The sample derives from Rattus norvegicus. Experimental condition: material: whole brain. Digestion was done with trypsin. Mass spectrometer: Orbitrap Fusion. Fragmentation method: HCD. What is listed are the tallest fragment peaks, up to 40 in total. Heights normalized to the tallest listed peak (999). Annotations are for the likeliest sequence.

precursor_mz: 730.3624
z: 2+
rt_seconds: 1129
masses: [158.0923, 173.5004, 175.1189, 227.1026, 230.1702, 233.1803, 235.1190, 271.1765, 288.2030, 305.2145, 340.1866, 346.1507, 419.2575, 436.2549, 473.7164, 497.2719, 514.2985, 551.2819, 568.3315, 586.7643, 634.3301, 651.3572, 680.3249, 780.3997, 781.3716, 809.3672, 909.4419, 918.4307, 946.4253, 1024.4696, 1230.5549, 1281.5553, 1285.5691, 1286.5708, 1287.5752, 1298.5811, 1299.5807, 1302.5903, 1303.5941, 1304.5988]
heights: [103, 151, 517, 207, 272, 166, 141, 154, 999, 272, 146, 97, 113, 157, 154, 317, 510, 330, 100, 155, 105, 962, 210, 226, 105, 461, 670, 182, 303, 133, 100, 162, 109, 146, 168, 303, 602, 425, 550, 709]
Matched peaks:
175.1189 → y(1) +R
288.2030 → y(2) +L
514.2985 → y(4) +PE
651.3572 → y(5) +H
780.3997 → y(6) +E
909.4419 → y(7) +E
1024.4696 → y(8) +D
436.2549 → b(1) +[+304.2071]-M
551.2819 → b(2) +D
680.3249 → b(3) +E
809.3672 → b(4) +E
946.4253 → b(5) +H
473.7164 → b(5)++
586.7643 → b(7)++ +PE
158.0923 → y(1)-NH3
271.1765 → y(2)-NH3
497.2719 → y(4)-NH3
634.3301 → y(5)-NH3
781.3716 → a(4)
918.4307 → a(5)
227.1026 → internal PE
235.1190 → internal HP
340.1866 → internal PEL
305.2145 → tag ion
Call: [+304.2071]-MDEEHPELR
Match confidence: very high
Modified residues: a TMTpro tag on the N-terminus
Chemical formula: C55[13C]7H99N15[15N]2O21S
Mass error: +0.3 ppm
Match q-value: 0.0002
Precursor neutral mass: 1458.710 Da
Stretches of unproven order: P6-E7